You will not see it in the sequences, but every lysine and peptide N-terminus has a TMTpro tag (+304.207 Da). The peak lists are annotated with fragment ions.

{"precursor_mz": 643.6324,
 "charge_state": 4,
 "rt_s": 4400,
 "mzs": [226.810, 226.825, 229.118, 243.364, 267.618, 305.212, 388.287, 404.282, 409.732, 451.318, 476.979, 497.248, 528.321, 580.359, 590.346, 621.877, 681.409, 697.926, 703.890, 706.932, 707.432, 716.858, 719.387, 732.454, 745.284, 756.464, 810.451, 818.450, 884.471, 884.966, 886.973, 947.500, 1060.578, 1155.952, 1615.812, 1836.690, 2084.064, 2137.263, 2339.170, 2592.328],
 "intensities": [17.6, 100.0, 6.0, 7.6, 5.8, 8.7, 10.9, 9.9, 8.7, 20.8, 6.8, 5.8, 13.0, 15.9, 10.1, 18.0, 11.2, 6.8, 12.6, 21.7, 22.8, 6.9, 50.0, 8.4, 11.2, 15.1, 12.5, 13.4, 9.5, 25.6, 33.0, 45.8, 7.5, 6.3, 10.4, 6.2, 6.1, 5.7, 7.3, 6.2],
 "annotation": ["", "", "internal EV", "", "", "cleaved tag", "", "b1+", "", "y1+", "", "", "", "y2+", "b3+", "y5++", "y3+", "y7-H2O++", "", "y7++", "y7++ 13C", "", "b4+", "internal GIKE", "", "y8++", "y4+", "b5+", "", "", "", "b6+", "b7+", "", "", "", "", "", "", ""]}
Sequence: VGEEVEIVGIKETQ(+0.98)K, probability 99%
Theoretical neutral mass: 2570.4989 Da; Precursor mass error: +0.6 ppm; Intensity explained: 48%; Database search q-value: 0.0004; Precursor neutral mass: 2570.500 Da

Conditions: Proteolysis was carried out with trypsin. The mass spectrometer was Orbitrap Fusion Lumos.